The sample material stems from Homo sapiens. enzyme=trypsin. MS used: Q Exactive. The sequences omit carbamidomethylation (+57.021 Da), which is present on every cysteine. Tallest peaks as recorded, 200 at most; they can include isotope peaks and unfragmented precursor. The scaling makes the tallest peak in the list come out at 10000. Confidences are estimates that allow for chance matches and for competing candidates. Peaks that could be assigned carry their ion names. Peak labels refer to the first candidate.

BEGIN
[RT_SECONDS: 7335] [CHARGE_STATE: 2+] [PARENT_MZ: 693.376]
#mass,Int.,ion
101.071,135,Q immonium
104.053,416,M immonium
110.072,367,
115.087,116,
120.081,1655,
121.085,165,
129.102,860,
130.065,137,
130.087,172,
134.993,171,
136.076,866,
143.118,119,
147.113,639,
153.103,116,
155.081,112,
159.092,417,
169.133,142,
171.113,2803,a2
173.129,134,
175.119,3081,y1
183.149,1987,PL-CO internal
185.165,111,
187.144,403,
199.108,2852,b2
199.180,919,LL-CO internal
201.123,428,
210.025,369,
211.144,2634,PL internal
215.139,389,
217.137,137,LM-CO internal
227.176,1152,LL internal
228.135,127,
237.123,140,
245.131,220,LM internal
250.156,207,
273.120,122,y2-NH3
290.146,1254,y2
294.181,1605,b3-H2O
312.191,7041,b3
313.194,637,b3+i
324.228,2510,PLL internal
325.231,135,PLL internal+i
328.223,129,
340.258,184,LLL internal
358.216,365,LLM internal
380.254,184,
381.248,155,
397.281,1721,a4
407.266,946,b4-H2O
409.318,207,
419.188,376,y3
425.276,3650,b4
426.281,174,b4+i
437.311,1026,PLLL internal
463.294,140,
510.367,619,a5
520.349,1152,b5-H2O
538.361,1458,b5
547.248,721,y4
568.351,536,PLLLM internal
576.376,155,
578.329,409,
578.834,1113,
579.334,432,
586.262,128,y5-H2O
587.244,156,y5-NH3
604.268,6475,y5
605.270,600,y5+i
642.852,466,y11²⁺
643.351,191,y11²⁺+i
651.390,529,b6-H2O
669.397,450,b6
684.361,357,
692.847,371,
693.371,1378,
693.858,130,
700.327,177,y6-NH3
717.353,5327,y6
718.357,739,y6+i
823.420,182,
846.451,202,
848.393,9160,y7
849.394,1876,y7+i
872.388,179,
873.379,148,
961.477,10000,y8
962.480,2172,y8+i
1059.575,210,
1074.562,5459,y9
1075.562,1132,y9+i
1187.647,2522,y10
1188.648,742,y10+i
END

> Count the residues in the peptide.
The peptide is 12 residues long.

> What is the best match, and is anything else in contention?
TPLLLMLGQEDR - very strong

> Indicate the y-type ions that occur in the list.
y1, y2, y3, y4, y5, y6, y7, y8, y9, y10 and y11.